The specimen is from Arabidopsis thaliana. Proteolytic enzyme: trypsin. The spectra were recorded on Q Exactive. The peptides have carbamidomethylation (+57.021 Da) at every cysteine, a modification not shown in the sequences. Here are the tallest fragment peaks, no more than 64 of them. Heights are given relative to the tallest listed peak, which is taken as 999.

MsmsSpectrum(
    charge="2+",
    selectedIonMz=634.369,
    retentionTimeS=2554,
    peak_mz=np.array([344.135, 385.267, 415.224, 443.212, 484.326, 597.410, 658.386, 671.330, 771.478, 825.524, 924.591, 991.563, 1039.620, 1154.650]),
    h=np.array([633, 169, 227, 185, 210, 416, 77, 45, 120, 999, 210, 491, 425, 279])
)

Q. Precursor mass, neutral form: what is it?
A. 1266.723 Da, i.e. (m/z − 1.00728) × 2.

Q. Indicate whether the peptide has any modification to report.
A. Negative.

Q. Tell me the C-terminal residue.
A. The residue is arginine (R).

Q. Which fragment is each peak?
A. y4 at 484.326, y5 at 597.410, y7 at 825.524, y8 at 924.591, y9 at 1039.620, y10 at 1154.650, b4 at 443.212, b6 at 671.330, a4 at 415.224

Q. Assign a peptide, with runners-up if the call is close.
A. LDDVIDLVIPR (high, 99%)

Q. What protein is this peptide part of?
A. Delta-1-pyrroline-5-carboxylate synthase A (P5CSA, P54887), residues 480 to 490; it is shared, with other genes numbering 6.

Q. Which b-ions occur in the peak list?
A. b4 and b6.